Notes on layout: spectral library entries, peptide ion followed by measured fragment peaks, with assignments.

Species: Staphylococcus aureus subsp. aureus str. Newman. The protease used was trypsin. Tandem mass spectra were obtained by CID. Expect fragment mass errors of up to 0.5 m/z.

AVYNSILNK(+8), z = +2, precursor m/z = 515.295
{859.6, 1.00} = y7
{633.5, 0.87}
{430.3, 0.48} = y7^2+ or b4-H2O
{696.5, 0.26} = y6
{506.3, 0.25} = prec-H2O^2+
{582.4, 0.16} = y5
{842.6, 0.14} = y7-NH3
{260.2, 0.14}
{387.2, 0.14}
{758.6, 0.11}
{858.6, 0.10} = b8-NH3
{382.4, 0.10} = y3
{599.5, 0.10}
{642.4, 0.09}
{498.1, 0.09}
{500.4, 0.09}
{171.1, 0.09} = b2
{472.6, 0.08}
{648.4, 0.08} = b6
{497.2, 0.07}
{269.1, 0.07} = y2
{334.0, 0.07}
{507.0, 0.06}
{626.1, 0.06}
{841.5, 0.06} = y7-H2O
{495.5, 0.06} = y4
{448.3, 0.06} = b4
{461.4, 0.06}
{503.4, 0.06}
{522.2, 0.05}
{761.5, 0.05} = b7
{421.4, 0.05}
{578.8, 0.05}
{744.5, 0.05} = b7-NH3
{490.0, 0.05}
{278.2, 0.04}
{502.5, 0.04}
{875.7, 0.04} = b8
{466.5, 0.04}
{479.9, 0.04}
{271.2, 0.04}
{583.9, 0.04}
{463.6, 0.04}
{829.6, 0.04}
{672.7, 0.04}
{499.5, 0.03}
{686.7, 0.03}
{759.5, 0.03}
{631.5, 0.03}
{629.7, 0.03}
{630.5, 0.03}
{494.4, 0.03}
{617.2, 0.03}
{658.7, 0.03}
{743.4, 0.03} = b7-H2O
{695.5, 0.03}
{388.2, 0.03}
{579.5, 0.03}
{462.4, 0.03}
{616.0, 0.03}
{568.6, 0.03}
{581.4, 0.03}
{698.6, 0.03}
{650.5, 0.03}
Reliability: secure, 99%

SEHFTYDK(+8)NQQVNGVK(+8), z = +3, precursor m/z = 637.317
{565.3, 1.00} = y14^3+ or b9^2+
{779.0, 0.58} = y13^2+
{619.5, 0.43}
{628.0, 0.34}
{559.3, 0.32}
{705.5, 0.28} = y12^2+
{847.3, 0.17} = y14^2+
{770.1, 0.13} = y13-H2O^2+
{625.2, 0.12}
{354.0, 0.09} = b3
{602.3, 0.08} = b5
{626.1, 0.07}
{620.5, 0.07}
{763.3, 0.07}
{838.7, 0.06}
{848.1, 0.06}
{336.2, 0.06} = b3-H2O
{622.5, 0.06}
{780.5, 0.06} = y7
{869.7, 0.06}
{880.4, 0.05} = b7
{654.9, 0.05} = y11^2+
{501.2, 0.05} = b4
{696.7, 0.05}
{894.5, 0.05} = y8
{515.7, 0.05}
{878.7, 0.05}
{573.4, 0.04} = y10^2+
{765.5, 0.04}
{508.2, 0.04}
{652.5, 0.04} = y6
{560.1, 0.04}
{813.2, 0.04}
{704.5, 0.04}
{557.4, 0.04}
{743.2, 0.04}
{613.7, 0.04}
{592.1, 0.04}
{584.5, 0.03}
{473.3, 0.03}
{862.5, 0.03}
{580.5, 0.03}
{615.6, 0.03}
{478.6, 0.03}
{318.2, 0.03}
{1022.6, 0.03}
{886.6, 0.03}
{605.4, 0.03}
{629.0, 0.03}
{575.4, 0.03}
{829.6, 0.03}
{820.2, 0.03}
{761.6, 0.03}
{603.3, 0.03} = b5 13C
{697.6, 0.03}
{574.4, 0.03}
{614.6, 0.03}
{1016.6, 0.03}
{861.5, 0.03}
{577.3, 0.03}
{621.4, 0.03}
{616.4, 0.03}
{747.2, 0.03}
{523.7, 0.03}
Reliability: secure, 99%

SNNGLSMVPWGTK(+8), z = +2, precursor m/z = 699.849
{596.4, 1.00} = y5
{913.6, 0.84} = y8
{690.6, 0.25}
{826.6, 0.24} = y7
{682.5, 0.23}
{786.4, 0.19} = b8-NH3
{1083.7, 0.18} = y10
{681.6, 0.18}
{803.5, 0.15} = b8
{649.9, 0.14}
{912.8, 0.13}
{677.5, 0.13} = y6-H2O
{469.3, 0.12} = b5-NH3
{768.5, 0.12}
{785.4, 0.11} = b8-H2O
{595.5, 0.11}
{486.3, 0.10} = b5
{769.4, 0.10}
{673.5, 0.09}
{1026.7, 0.09} = y9
{452.2, 0.09}
{751.4, 0.08}
{669.4, 0.08}
{687.3, 0.08}
{685.3, 0.06}
{499.3, 0.05} = y4
{686.2, 0.05}
{777.3, 0.05}
{556.3, 0.05} = b6-NH3
{670.3, 0.05}
{672.7, 0.05}
{1197.7, 0.05} = y11
{573.3, 0.04} = b6
{599.3, 0.04}
{893.7, 0.04}
{641.3, 0.04}
{578.4, 0.04} = y5-H2O
{758.5, 0.04}
{861.5, 0.04}
{750.4, 0.04}
{914.2, 0.04}
{668.3, 0.04}
{738.7, 0.04}
{664.5, 0.04}
{894.5, 0.04}
{424.2, 0.04}
{676.6, 0.04}
{621.7, 0.04}
{767.7, 0.03}
{590.3, 0.03}
{688.3, 0.03}
{555.2, 0.03}
{651.3, 0.03}
{468.4, 0.03} = b5-H2O
{689.5, 0.03}
{441.3, 0.03}
{539.4, 0.03}
{895.6, 0.03}
{406.2, 0.03}
{434.2, 0.03}
{642.3, 0.03}
{458.4, 0.03}
{825.6, 0.03}
{585.4, 0.03}
Reliability: secure, 99%